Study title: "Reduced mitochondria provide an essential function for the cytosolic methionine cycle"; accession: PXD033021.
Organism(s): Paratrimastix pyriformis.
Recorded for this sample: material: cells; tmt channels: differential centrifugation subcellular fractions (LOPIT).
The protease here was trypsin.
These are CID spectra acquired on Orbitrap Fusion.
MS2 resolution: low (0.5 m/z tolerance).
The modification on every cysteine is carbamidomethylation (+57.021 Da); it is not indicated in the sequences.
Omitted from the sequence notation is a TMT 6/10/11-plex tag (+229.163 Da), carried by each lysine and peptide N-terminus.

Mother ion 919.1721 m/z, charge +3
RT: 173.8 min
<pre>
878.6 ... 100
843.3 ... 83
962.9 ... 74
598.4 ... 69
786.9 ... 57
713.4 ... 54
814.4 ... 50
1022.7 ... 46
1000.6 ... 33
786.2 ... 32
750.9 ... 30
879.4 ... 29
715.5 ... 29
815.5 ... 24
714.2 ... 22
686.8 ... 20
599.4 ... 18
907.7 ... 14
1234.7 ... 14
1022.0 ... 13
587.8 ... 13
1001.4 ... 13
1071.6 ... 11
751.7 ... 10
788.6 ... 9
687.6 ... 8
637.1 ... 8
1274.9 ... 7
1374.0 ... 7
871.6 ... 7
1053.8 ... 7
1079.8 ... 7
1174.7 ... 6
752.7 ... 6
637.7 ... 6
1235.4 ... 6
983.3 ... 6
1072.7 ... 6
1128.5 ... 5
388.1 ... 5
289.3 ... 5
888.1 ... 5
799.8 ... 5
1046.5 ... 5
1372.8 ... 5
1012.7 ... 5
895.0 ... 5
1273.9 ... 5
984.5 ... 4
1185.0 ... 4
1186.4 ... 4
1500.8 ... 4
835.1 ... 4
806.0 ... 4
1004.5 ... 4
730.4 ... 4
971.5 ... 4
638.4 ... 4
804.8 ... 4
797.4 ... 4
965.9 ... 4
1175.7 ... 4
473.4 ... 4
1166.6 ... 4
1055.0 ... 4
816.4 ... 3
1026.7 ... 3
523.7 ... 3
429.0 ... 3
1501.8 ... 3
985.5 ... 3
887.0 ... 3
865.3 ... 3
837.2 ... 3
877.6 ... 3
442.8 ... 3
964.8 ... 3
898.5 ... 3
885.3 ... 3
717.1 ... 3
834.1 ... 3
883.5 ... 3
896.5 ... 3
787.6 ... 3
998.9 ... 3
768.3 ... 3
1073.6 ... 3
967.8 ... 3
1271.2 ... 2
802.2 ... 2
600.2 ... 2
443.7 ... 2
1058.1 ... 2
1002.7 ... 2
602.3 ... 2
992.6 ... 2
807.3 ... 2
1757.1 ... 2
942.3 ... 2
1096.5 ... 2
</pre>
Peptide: SATLQGCVGAVVGAALASVTDPIVNR (confident)
Modified residues: only the fixed ones
Calculated monoisotopic mass: 2754.4901 Da
Precursor error: +1.6 ppm
Matched intensity: 64%
Bonds covered: 14 of 25
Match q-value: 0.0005
Protein: Membrane carrier 4 (PAPYR_9238, M4QWA2)
Protein positions: 29-54
Measured neutral mass: 2754.494 Da
Cleavage: one end was not made by the enzyme
Residues whose order the peaks leave open: S1-L4, G6-V8, G9-A10, S18-V19, P22-V24, N25-R26
Fragment assignments: 598.4 y5, 713.4 y6, 814.4 y7, 1000.6 y9, 1071.6 y10, 602.3 b4, 730.4 b5, 1046.5 b8, 1174.7 b10, 587.8 b10++, 1372.8 b12, 686.8 b12++, 715.5 b13++, 1500.8 b14, 750.9 b14++, 786.9 b15++, 843.3 b16++, 878.6 b17++, 1022.0 b20++, 1234.7 b24++, 797.4 y7-NH3, 1166.6 y11-H2O, 962.9 b19-H2O++, 599.4 y5 13C, 815.5 y7 13C, 1001.4 y9 13C, 1072.7 y10 13C, 1175.7 b10 13C, 1501.8 b14 13C